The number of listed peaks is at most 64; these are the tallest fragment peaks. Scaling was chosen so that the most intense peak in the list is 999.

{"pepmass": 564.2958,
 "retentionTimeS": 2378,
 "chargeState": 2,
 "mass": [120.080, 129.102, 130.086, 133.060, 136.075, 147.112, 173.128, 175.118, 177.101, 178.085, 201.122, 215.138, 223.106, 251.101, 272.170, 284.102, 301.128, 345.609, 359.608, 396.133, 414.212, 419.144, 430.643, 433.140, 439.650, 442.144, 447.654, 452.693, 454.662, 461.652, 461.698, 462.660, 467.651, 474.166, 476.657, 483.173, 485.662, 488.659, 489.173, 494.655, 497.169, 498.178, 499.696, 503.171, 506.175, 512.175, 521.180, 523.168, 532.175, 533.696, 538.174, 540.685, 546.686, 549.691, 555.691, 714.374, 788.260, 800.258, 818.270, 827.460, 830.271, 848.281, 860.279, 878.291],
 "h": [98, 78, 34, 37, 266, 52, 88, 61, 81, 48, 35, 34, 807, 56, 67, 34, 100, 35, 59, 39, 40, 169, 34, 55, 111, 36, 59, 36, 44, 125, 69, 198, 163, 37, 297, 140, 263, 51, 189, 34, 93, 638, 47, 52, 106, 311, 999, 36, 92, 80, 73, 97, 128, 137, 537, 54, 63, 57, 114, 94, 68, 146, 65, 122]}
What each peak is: 136.075 immonium Y; 175.118 y1; 272.170 y2; 301.128 b2; 414.212 b3; 714.374 y6; 827.460 y7
Proposed sequence: YHLVVDEPR
Confidence in the match: 90%
Modifications: none | Error: -0.1 ppm | Share of listed intensity explained: 8% | Cleavages seen: 4 of 8 | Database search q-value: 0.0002 | Protein: Nebulin (Neb, A0A571BF58) | Protein positions: 6141-6149 | Precursor neutral mass: 1126.577 Da | Order not fixed by the main ion series: Y1-H2, V4-E7

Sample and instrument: The sample material stems from Mus musculus. The sample: strain: C57BL/6J; material: quadriceps muscle; extract: multiplexed kinase inhibitor bead enrichment. Enzyme: trypsin. Instrument = Q Exactive HF; fragmentation = HCD.